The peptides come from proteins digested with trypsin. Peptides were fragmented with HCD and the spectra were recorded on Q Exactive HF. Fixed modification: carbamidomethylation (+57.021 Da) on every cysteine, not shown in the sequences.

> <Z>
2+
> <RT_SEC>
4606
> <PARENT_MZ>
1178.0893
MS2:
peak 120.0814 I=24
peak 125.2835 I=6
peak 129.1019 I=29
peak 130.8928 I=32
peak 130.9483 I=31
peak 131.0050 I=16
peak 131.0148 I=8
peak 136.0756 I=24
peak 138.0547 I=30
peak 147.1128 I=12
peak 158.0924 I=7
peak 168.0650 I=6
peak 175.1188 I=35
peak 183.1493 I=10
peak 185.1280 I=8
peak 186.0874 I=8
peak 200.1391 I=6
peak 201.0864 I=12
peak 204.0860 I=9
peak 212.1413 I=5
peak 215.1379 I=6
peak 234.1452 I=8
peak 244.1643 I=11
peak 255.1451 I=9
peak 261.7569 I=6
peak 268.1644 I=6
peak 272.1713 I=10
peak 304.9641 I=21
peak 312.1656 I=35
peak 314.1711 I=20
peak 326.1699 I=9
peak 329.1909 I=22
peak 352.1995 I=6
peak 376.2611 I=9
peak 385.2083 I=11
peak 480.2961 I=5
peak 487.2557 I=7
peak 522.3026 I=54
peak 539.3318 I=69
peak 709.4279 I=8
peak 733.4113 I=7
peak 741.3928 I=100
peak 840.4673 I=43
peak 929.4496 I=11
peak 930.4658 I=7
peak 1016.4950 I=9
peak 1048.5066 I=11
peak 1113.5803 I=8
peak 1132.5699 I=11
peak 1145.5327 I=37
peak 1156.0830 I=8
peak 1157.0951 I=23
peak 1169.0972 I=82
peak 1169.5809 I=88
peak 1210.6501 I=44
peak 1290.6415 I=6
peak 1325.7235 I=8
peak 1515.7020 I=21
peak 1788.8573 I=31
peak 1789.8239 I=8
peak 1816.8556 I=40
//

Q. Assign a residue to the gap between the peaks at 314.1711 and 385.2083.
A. They sit 71.0372 apart, and that matches alanine (A) (residue mass 71.0371).

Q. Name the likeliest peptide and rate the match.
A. EALALCTDRDLQEMGIPLGPR
Confidence: 0.99

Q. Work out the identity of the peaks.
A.
| m/z | ion |
|---|---|
| 158.0924 | y1-NH3 |
| 175.1188 | y1 |
| 185.1280 | internal-AL |
| 201.0864 | b2 |
| 255.1451 | y2-NH3 |
| 268.1644 | internal-GIP |
| 272.1713 | y2 |
| 312.1656 | y3-NH3 |
| 314.1711 | b3 |
| 329.1909 | y3 |
| 385.2083 | b4 |
| 522.3026 | y5-NH3 |
| 539.3318 | y5 |
| 709.4279 | y7 |
| 741.3928 | y13++ |
| 840.4673 | y8 |
| 929.4496 | y16++ |
| 1113.5803 | y20++ |
| 1145.5327 | b10 |
| 1169.0972 | precursor-H2O++ |
| 1169.5809 | precursor-NH3++ |
| 1210.6501 | y11 |
| 1515.7020 | b13 |
| 1788.8573 | a16 |
| 1816.8556 | b16 |

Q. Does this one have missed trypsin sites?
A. 1 altogether: after R9.

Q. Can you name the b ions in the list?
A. b2, b3, b4, b10, b13 and b16.